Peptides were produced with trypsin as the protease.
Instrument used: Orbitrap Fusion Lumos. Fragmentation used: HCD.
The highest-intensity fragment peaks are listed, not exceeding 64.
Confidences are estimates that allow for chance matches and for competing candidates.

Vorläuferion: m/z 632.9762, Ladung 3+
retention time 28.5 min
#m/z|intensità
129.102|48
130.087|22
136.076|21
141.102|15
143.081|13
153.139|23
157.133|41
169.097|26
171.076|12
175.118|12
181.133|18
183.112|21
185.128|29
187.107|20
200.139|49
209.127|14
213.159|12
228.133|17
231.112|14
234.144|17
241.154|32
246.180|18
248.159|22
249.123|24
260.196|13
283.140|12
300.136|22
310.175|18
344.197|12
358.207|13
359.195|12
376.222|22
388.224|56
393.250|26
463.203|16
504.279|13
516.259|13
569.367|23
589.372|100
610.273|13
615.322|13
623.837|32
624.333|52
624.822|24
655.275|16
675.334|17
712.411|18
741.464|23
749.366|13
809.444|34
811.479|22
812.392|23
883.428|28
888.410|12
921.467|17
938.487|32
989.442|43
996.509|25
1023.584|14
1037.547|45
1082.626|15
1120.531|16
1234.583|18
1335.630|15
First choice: IAEFTTNLT(fo)EEEEKSK, probability 0.35 / anything else, probability 0.65
Neutral mass: 1895.907 Da
Identified fragments:
- 129.102: y(1)-H2O
- 130.087: y(1)-NH3
- 157.133: a(2)
- 185.128: b(2)
- 234.144: y(2)
- 749.366: y(6)
- 989.442: y(8)-H2O
- 1120.531: y(9)
- 1234.583: y(10)
- 1335.630: y(11)